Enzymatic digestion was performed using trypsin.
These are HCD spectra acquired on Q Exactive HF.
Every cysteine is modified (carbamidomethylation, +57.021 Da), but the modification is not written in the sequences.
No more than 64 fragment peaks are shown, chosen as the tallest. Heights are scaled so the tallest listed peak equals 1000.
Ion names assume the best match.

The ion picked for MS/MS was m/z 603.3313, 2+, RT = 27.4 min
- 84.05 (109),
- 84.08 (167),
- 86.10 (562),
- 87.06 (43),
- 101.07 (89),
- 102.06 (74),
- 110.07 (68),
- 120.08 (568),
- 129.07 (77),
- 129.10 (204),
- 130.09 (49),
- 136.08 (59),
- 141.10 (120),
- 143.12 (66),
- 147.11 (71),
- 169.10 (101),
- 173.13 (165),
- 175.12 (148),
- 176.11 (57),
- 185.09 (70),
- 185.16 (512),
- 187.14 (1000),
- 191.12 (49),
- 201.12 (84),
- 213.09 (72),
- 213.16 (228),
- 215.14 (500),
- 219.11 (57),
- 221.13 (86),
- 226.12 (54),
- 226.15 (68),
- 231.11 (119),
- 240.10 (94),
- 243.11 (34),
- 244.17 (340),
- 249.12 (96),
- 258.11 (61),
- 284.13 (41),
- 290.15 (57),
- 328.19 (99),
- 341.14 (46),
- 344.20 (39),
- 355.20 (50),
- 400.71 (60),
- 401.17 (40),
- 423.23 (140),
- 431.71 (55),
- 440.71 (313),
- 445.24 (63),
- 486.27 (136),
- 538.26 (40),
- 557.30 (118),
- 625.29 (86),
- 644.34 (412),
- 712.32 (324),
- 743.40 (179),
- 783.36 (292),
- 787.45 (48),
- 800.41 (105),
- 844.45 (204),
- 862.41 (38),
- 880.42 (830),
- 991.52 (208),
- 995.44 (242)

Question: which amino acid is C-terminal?
Lysine (K)

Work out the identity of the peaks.
y1 = 147.11, y2 = 244.17, y5 = 486.27, y6 = 557.30, y7 = 644.34, y8 = 743.40, y9 = 844.45, y10 = 991.52, b2 = 215.14, y1-H2O = 129.10, y1-NH3 = 130.09, y2-H2O = 226.15, y3-NH3 = 355.20, b3-H2O = 344.20, b4-H2O = 445.24, a2 = 187.14, AG internal = 129.07, TV-CO internal = 173.13, TV internal = 201.12, FT-CO internal = 221.13, QP internal = 226.12, FT-H2O internal = 231.11, GGQ internal = 243.11, FT internal = 249.12, Q-NH3 immonium = 84.05, K-NH3 immonium = 84.08, L/I immonium = 86.10, Q immonium = 101.07, F immonium = 120.08

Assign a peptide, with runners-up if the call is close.
TLFTVSAGGQPK
ID confidence: 99%
Also possible: none

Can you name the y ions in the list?
y1, y2, y5, y6, y7, y8, y9 and y10.